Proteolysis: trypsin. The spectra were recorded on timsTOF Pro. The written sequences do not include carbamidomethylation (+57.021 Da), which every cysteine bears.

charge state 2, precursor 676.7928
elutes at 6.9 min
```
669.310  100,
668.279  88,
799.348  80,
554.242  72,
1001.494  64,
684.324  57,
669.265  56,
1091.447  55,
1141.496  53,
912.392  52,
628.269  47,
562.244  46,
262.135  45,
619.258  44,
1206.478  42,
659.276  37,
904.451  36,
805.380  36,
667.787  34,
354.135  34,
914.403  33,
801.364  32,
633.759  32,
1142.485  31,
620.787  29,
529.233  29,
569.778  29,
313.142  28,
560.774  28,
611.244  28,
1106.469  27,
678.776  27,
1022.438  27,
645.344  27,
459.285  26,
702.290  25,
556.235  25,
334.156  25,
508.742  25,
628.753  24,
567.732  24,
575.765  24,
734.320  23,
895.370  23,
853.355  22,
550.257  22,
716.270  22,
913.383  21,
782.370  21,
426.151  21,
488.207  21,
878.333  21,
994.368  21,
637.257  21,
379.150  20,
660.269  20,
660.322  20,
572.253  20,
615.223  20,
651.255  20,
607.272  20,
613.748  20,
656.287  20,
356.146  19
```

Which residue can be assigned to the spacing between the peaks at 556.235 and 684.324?
Subtraction gives 128.089, which matches the residue mass of lysine (K) (128.095).

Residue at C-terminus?
Lysine (K)

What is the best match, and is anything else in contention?
PNTQDKDYEDK
P(correct): 99%

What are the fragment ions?
precursor-NH3^2+ at 668.279, b7 at 799.348, y4 at 554.242, b6 at 684.324, y5 at 669.265, b9 at 1091.447, y9 at 1141.496, y7 at 912.392, y10^2+ at 628.269, y9-H2O^2+ at 562.244, y2 at 262.135, y10-H2O^2+ at 619.258, b10 at 1206.478, precursor-H2O^2+ at 667.787, b3 at 313.142, y8-H2O at 1022.438, b5 at 556.235, b6-NH3^2+ at 334.156, y7-NH3 at 895.370, y5-H2O at 651.255

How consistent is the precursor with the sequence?
The theoretical value, m/z 676.8019, yields a relative error of -13.4 ppm.